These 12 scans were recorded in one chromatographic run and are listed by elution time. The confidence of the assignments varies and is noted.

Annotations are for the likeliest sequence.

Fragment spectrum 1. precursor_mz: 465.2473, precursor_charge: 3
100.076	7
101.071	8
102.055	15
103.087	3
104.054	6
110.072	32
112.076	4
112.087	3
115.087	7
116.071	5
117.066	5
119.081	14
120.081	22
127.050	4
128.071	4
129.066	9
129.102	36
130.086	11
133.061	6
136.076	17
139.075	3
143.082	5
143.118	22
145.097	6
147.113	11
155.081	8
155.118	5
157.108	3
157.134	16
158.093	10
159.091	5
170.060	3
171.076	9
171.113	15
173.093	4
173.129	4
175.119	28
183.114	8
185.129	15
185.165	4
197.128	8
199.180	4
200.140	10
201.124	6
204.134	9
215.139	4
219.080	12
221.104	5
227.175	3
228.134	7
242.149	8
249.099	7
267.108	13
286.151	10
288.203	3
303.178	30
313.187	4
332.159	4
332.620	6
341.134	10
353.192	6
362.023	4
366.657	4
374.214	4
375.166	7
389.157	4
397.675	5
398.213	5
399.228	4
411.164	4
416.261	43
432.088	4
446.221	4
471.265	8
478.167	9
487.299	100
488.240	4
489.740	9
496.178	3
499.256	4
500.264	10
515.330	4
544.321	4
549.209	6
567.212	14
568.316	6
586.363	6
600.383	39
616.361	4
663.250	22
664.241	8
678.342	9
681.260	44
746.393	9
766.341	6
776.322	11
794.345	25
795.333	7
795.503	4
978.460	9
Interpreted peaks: {"internal GA-CO": 101.071, "a1": 102.055, "immonium H": 110.072, "immonium R-NH3": 112.087, "internal GA": 129.066, "internal LG-CO": 143.118, "y1-H2O": 157.108, "internal LA-CO": 157.134, "y1-NH3": 158.093, "internal LG": 171.113, "y1": 175.119, "internal LA": 185.129, "internal IL-CO": 199.180, "internal NI-CO": 200.140, "internal IL": 227.175, "internal NI": 228.134, "internal ALG": 242.149, "b2-H2O": 249.099, "b2": 267.108, "y3-NH3": 286.151, "y3": 303.178, "internal ALGA": 313.187, "b6-NH3(2+)": 332.620, "b6(2+)": 341.134, "b7-NH3(2+)": 389.157, "b7(2+)": 397.675, "y4": 416.261, "b4-H2O": 478.167, "y5": 487.299, "b9(2+)": 489.740, "b4": 496.178, "b5-H2O": 549.209, "b5": 567.212, "y6": 600.383, "b6-H2O": 663.250, "b6": 681.260, "b7": 794.345, "b9": 978.460}
Rank 1: EHNN[Deamidated]ANILALGAR [0.60] or EHN[Deamidated]NANILALGAR [0.40]

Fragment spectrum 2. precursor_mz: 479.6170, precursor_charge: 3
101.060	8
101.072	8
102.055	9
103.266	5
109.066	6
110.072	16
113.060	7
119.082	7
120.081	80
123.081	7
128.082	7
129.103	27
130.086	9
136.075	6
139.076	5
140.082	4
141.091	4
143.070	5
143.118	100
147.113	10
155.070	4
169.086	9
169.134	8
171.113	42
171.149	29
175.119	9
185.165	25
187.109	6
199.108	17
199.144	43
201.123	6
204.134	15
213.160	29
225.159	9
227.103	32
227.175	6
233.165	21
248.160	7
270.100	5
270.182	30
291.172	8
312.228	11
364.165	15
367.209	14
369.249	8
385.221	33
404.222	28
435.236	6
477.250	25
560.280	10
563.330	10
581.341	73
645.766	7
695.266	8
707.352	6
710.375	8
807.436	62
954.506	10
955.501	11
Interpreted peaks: {"immonium E": 102.055, "immonium H": 110.072, "immonium F": 120.081, "y1-H2O": 129.103, "y1-NH3": 130.086, "a2": 143.118, "y1": 147.113, "b2": 171.113, "internal VV-CO": 171.149, "internal LV-CO": 185.165, "internal PE-CO": 199.108, "internal VV": 199.144, "internal LV": 213.160, "internal PE": 227.103, "y2": 248.160, "b3": 270.182, "y5(2+)": 291.172, "internal LVV": 312.228, "y3-H2O": 367.209, "b4": 369.249, "y3": 385.221, "y7(2+)": 404.222, "internal PVHT": 435.236, "internal PEPVH": 560.280, "y5-H2O": 563.330, "y5": 581.341, "y7": 807.436, "y8": 954.506, "y8 isotope": 955.501}
Rank 1: GLVVLFPEPVHTK at M+1 [0.99]
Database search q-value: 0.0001

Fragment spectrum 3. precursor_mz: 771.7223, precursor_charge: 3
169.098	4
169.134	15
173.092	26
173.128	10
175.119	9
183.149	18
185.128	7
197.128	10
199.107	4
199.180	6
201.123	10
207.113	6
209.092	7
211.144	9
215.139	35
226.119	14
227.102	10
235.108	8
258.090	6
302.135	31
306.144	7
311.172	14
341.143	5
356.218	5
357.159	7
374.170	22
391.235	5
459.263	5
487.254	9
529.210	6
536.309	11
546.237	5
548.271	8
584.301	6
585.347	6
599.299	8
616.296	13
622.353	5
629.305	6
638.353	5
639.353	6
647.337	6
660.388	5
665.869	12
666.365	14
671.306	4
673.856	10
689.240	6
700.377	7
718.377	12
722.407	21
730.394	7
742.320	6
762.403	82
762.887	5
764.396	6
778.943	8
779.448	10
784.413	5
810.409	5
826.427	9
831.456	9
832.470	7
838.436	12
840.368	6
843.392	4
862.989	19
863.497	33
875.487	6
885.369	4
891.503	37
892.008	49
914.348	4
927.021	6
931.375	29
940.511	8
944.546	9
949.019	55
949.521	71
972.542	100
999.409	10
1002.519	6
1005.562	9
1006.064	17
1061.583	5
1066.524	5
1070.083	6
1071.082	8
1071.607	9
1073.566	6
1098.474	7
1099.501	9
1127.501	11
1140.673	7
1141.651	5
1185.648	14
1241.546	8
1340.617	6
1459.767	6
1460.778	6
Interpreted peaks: {"b2-NH3": 226.119, "internal PVN": 311.172, "internal PC[Carbamidomethyl]V": 357.159, "internal PEF": 374.170, "internal IPEF": 487.254, "internal PC[Carbamidomethyl]VN[Deamidated]G": 529.210, "y4": 536.309, "b5": 599.299, "internal PEFIE": 616.296, "y5-H2O": 647.337, "internal PC[Carbamidomethyl]VN[Deamidated]GC[Carbamidomethyl]": 689.240, "y6": 762.403, "y13-NH3(2+)": 762.887, "y7": 875.487, "b8-NH3": 914.348, "b8": 931.375, "y8": 972.542, "y9": 1071.607, "a10": 1099.501, "b10": 1127.501, "y10": 1185.648, "b11": 1241.546, "b12": 1340.617}
Rank 1: NKPC[Carbamidomethyl]VN[Deamidated]GC[Carbamidomethyl]PVNVPIPEFIEK at M+1 [0.85]

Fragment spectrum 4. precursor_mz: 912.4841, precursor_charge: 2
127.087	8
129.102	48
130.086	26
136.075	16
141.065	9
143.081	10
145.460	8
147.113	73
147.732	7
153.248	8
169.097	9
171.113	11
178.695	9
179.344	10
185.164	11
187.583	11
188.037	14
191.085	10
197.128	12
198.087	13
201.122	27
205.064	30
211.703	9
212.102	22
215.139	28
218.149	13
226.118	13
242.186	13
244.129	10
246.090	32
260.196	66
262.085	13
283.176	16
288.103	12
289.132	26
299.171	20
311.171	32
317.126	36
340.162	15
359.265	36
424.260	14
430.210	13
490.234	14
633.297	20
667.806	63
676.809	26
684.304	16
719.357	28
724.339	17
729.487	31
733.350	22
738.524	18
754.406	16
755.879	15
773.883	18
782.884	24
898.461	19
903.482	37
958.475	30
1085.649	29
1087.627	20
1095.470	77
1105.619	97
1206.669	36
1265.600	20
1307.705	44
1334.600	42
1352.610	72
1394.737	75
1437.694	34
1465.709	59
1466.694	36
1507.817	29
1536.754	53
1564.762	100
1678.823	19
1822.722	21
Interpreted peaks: {"y1-H2O": 129.102, "y1-NH3": 130.086, "internal AA": 143.081, "y1": 147.113, "internal PA": 169.097, "internal LG": 171.113, "internal LS": 201.122, "y2-H2O": 242.186, "b3": 246.090, "y2": 260.196, "a4": 289.132, "internal GGAL": 299.171, "b4": 317.126, "y3": 359.265, "b5": 430.210, "y7": 729.487, "y15(2+)": 754.406, "prec-H2O(2+)": 903.482, "b11": 958.475, "y11-H2O": 1087.627, "b12": 1095.470, "y11": 1105.619, "y12": 1206.669, "b14": 1265.600, "y13": 1307.705, "b15-H2O": 1334.600, "b15": 1352.610, "y14": 1394.737, "a16": 1437.694, "b16": 1465.709, "y15": 1507.817, "b17": 1564.762}
Rank 1: MGGALSTTPAADLGSIVIK + a sodium ion in place of a proton (+21.982 Da) (site open) [0.90]

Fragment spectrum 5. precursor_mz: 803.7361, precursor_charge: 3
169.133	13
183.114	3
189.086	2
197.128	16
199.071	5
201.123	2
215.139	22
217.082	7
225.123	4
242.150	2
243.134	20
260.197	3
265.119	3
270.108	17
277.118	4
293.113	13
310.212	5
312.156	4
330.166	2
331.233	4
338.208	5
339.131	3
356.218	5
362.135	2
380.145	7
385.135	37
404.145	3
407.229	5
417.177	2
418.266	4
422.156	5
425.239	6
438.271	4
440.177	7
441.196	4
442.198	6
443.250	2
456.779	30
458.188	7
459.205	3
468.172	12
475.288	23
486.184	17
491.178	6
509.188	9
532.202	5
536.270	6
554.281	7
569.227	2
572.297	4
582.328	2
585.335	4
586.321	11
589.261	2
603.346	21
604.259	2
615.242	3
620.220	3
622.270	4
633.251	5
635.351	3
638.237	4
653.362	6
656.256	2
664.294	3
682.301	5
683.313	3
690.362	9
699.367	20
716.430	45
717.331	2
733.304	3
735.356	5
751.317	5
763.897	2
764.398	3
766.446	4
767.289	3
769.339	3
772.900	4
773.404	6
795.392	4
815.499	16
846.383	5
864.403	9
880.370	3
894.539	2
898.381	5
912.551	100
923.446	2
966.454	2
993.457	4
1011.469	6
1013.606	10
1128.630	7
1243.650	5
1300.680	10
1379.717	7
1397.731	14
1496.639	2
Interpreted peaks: {"internal PV-CO": 169.133, "internal SE-CO": 189.086, "internal PV": 197.128, "internal SE-H2O": 199.071, "y4-NH3(2+)": 201.123, "a2": 215.139, "internal SE": 217.082, "b2-H2O": 225.123, "internal IQ": 242.150, "b2": 243.134, "y2": 260.197, "internal EY-CO": 265.119, "internal PGD": 270.108, "internal EF": 277.118, "internal EY": 293.113, "internal PVI": 310.212, "internal LSE-H2O": 312.156, "internal LSE": 330.166, "y3": 331.233, "b3-H2O": 338.208, "b3": 356.218, "internal SEY-H2O": 362.135, "internal SEY": 380.145, "internal PGDD": 385.135, "internal EYE-H2O": 404.145, "internal FPGD": 417.177, "y4": 418.266, "internal EYE": 422.156, "b4-H2O": 425.239, "internal PVIQ": 438.271, "b4": 443.250, "y9(2+)": 456.779, "y5": 475.288, "internal PGDDT": 486.184, "internal SEYE": 509.188, "b5-H2O": 554.281, "internal EYEF": 569.227, "b5": 572.297, "internal PVIQGS": 582.328, "y6-H2O": 585.335, "y6-NH3": 586.321, "y6": 603.346, "y14-H2O(2+)": 690.362, "y14(2+)": 699.367, "y7": 716.430, "b6": 735.356, "y15-H2O(2+)": 763.897, "y15-H2O(2+) isotope": 764.398, "y15(2+)": 772.900, "y15(2+) isotope": 773.404, "y8": 815.499, "b7-H2O": 846.383, "b7": 864.403, "y9-H2O": 894.539, "y9": 912.551, "b8-H2O": 993.457, "b8": 1011.469, "y10": 1013.606, "y11": 1128.630, "y12": 1243.650, "y13": 1300.680, "y14-H2O": 1379.717, "y14": 1397.731, "b13": 1496.639}
Rank 1: ELLSEYEFPGDDTPVIQGSALK at M+1 [0.99]
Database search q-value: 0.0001

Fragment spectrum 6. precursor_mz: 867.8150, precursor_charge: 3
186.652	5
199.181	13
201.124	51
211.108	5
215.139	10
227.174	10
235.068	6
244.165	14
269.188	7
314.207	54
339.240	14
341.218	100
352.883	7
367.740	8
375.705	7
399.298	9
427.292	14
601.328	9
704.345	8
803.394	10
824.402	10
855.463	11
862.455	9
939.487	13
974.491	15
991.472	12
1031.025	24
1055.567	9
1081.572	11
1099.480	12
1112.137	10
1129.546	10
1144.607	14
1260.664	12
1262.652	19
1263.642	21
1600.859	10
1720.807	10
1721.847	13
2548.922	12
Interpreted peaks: {"internal LL-CO": 199.181, "b2": 201.124, "internal LL": 227.174, "y2": 244.165, "b3": 314.207, "internal PLK": 339.240, "y3": 341.218, "a4": 399.298, "b4": 427.292, "y8": 855.463, "y19(2+)": 1031.025, "y11": 1262.652, "y14": 1600.859}
Rank 1: SLLLINAGM[Oxidation]APLKPYFTGQEVPPK at M+1 [0.85]
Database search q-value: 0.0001

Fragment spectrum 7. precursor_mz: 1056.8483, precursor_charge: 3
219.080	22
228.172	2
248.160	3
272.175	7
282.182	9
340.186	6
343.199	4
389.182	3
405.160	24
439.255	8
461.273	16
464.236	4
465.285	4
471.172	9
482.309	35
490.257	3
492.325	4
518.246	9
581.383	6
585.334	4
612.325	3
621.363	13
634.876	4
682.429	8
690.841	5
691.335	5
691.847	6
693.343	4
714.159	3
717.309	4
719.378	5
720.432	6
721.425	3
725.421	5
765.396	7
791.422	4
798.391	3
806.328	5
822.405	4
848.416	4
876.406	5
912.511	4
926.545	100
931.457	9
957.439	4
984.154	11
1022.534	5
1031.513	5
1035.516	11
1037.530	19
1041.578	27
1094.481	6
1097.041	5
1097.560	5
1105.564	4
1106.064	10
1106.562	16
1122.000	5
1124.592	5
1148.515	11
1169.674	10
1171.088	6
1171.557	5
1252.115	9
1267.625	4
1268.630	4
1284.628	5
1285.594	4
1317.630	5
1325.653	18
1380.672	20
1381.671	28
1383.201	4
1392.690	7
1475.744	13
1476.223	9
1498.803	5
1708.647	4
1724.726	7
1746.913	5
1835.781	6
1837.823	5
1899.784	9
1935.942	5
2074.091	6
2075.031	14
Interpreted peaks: {"b2": 219.080, "internal VK": 228.172, "internal DVK": 343.199, "b3": 405.160, "y4-NH3": 465.285, "y4": 482.309, "b4": 518.246, "y5": 581.383, "y10(2+)": 585.334, "y11(2+)": 634.876, "y6": 682.429, "y8": 926.545, "y18(2+)": 1037.530, "y9": 1041.578, "b8": 1094.481, "y19-NH3(2+)": 1097.560, "y19(2+)": 1106.064, "y19(2+) isotope": 1106.562, "y10": 1169.674, "y21(2+)": 1252.115, "y22(2+)": 1325.653, "y13": 1498.803, "y15": 1746.913, "b15": 1899.784}
Rank 1: AM[Oxidation]WIFYEHPETTFDDVKDPFTVPPLR at M+1 [0.98]
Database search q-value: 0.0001

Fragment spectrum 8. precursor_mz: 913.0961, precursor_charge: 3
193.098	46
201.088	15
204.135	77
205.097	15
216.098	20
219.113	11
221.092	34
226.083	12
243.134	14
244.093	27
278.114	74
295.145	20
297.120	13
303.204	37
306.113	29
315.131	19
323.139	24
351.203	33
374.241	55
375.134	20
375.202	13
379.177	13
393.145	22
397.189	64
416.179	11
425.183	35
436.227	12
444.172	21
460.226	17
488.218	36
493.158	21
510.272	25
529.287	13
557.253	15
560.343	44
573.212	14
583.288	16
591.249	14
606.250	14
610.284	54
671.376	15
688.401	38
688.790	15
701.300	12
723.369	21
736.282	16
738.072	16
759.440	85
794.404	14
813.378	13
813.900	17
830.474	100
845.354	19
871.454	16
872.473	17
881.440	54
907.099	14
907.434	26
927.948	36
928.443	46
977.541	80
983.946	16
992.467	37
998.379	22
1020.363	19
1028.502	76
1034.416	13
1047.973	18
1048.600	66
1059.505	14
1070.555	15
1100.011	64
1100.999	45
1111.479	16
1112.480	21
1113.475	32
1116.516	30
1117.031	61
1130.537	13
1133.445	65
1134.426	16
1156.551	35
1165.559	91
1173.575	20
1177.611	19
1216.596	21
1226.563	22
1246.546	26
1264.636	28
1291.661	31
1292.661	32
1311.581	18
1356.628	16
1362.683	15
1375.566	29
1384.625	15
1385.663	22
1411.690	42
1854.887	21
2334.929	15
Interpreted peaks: {"y2": 204.135, "a3": 278.114, "internal ANE-H2O": 297.120, "y3": 303.204, "b3": 306.113, "internal ANE": 315.131, "y4": 374.241, "b4-H2O": 375.134, "b4": 393.145, "b5-H2O": 488.218, "internal DDFD": 493.158, "y6": 560.343, "y7-NH3": 671.376, "y7": 688.401, "b7": 736.282, "y8": 759.440, "y16(2+)": 813.900, "y9": 830.474, "prec-H2O(3+)": 907.099, "prec-NH3(3+)": 907.434, "y18(2+)": 927.948, "y18(2+) isotope": 928.443, "y10": 977.541, "b9": 998.379, "b10": 1111.479, "b10 isotope": 1112.480, "y21(2+)": 1116.516, "y12": 1177.611, "y23(2+)": 1216.596, "y13": 1291.661, "y13 isotope": 1292.661, "b12-CH4SO": 1311.581, "y14": 1362.683, "b12": 1375.566, "y18": 1854.887}
Rank 1: TGM[Oxidation]SIDDFDLIEANEAFAAQSVAVGK, carrying a sodium ion in place of a proton (+21.982 Da) at an undetermined site [0.90]

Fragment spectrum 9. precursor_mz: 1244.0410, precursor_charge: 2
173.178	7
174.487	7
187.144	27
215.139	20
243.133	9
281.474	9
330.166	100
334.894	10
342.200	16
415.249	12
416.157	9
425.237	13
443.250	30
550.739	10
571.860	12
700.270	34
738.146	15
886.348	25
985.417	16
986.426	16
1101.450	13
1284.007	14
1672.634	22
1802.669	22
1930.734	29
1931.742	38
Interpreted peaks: {"a2": 187.144, "b2": 215.139, "internal LE": 243.133, "b3": 330.166, "internal LDL": 342.200, "internal NWD": 416.157, "b4-H2O": 425.237, "b4": 443.250, "y5": 700.270, "y6": 886.348, "y7": 985.417, "y7 isotope": 986.426, "y15": 1930.734, "y15 isotope": 1931.742}
Rank 1: TLDLLEEDDDVQDVWHNWDE at M+1 [0.90]
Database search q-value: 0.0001

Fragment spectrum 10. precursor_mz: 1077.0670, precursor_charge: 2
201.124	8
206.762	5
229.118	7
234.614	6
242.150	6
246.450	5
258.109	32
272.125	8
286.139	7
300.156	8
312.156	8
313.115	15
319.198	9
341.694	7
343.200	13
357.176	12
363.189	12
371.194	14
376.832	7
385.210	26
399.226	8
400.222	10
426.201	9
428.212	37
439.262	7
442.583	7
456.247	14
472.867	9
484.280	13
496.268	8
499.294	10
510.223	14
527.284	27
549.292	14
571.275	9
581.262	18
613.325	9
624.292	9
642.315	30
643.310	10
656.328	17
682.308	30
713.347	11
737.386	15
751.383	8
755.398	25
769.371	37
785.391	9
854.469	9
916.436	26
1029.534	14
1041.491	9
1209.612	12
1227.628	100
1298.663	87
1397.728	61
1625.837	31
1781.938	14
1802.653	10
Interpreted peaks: {"internal DL-CO": 201.124, "internal DL": 229.118, "b3": 258.109, "internal GVD": 272.125, "internal DLG": 286.139, "internal ADL": 300.156, "y3": 319.198, "a4": 343.200, "internal ADLG": 357.176, "b4": 371.194, "internal DLGV": 385.210, "internal DIVA": 399.226, "a5": 400.222, "b5": 428.212, "b6": 527.284, "y5": 549.292, "b7-H2O": 624.292, "b7": 642.315, "b8-H2O": 737.386, "b8": 755.398, "y7": 769.371, "b9": 854.469, "y8": 916.436, "y9": 1029.534, "y11-H2O": 1209.612, "y11": 1227.628, "y12": 1298.663, "y13": 1397.728, "y15": 1625.837, "y17": 1781.938}
Rank 1: AADLGVDIVAPTLFGYTEATK at M+1 [0.99]
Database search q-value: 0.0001

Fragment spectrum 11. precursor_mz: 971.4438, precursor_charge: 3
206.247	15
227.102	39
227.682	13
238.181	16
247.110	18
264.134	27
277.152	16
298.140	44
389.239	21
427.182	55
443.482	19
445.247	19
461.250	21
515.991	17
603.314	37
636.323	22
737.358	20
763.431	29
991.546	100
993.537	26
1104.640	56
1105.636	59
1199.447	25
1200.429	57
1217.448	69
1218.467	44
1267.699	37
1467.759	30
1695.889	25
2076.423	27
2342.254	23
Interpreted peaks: {"internal PE": 227.102, "a2": 264.134, "internal YI": 277.152, "internal PEA": 298.140, "y3": 389.239, "internal PEAE": 427.182, "y6": 763.431, "y8": 991.546, "y9": 1104.640, "y9 isotope": 1105.636, "b9-H2O": 1199.447, "b9-NH3": 1200.429, "b9": 1217.448, "y10": 1267.699, "y12": 1467.759}
Rank 1: QYFESHM[Oxidation]DYPEAEYIDLFNLIEK at M+2 [0.80] or QYFESH[Oxidation]MDYPEAEYIDLFNLIEK at M+2 [0.10]

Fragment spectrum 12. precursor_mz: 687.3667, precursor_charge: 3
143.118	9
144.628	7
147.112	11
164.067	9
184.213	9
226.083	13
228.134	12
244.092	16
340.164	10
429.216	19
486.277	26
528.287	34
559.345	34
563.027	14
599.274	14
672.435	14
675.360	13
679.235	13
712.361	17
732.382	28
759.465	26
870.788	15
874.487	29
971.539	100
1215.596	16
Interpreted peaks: {"y1": 147.112, "internal NE-H2O": 226.083, "internal LN": 228.134, "internal NE": 244.092, "b3-H2O": 340.164, "b4": 429.216, "y9(2+)": 486.277, "b5": 528.287, "y5": 559.345, "y6": 672.435, "b6": 675.360, "b7": 732.382, "y7": 759.465, "y8": 874.487, "y9": 971.539}
Rank 1: M[Oxidation]PLAVFGLNEPDSIADLLK at M+1 [0.95]
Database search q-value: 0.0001

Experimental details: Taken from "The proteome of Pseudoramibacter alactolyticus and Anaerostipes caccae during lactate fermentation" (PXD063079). The study's record names Anaerostipes caccae and Pseudoramibacter alactolyticus. Proteomics of the chain-elongating bacteria Pseudoramibacter alactolyticus and Anaerostipes caccae grown on lactate with added acetate. For P. alactolyticus, the effect of leaving out acetate on the soluble proteome was also tested by comparing cultures grown on lactate with and without acetate. The digesting enzyme was trypsin. Acquired on Q Exactive with HCD.